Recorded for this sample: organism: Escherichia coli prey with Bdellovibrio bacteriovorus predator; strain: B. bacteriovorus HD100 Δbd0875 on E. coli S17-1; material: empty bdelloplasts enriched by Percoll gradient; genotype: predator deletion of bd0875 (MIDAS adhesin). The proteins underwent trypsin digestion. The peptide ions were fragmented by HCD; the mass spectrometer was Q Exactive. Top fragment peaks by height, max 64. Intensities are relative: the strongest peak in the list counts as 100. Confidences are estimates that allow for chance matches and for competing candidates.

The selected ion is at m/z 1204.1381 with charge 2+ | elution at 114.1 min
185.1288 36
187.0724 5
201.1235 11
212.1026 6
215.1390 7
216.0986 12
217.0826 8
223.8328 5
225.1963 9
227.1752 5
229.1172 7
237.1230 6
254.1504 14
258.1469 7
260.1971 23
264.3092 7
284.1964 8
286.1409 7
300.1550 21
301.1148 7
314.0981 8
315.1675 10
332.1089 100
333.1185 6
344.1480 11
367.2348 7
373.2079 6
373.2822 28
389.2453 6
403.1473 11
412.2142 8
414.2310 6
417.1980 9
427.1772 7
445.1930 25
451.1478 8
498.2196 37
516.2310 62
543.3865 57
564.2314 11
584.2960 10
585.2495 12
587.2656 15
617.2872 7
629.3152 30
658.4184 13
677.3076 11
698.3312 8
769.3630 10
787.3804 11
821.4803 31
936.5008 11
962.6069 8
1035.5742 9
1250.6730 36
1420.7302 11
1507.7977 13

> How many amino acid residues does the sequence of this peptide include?
23 residues in total.

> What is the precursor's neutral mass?
From (m/z − 1.00728) × 2 we get 2406.262 Da.

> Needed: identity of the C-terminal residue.
Lysine, written K.

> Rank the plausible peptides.
#1 AITDDIASLSAVSQVDYDGIILK | 98%

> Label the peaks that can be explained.
185.1288  b2
201.1235  SL internal
215.1390  IT internal
216.0986  SQ internal
217.0826  TD internal
227.1752  II internal
229.1172  DI internal
258.1469  SAV internal
260.1971  y2
284.1964  GII internal
286.1409  DGI internal
300.1550  DIA internal
314.0981  TDD-H2O internal
315.1675  VSQ internal
332.1089  TDD internal
344.1480  DDI internal
373.2822  y3
445.1930  ITDD internal
451.1478  DYDG internal
498.2196  b5-H2O
516.2310  b5
543.3865  y5
629.3152  b6
658.4184  y6
787.3804  b8
821.4803  y7
936.5008  y8
1035.5742  y9
1250.6730  y11
1507.7977  y14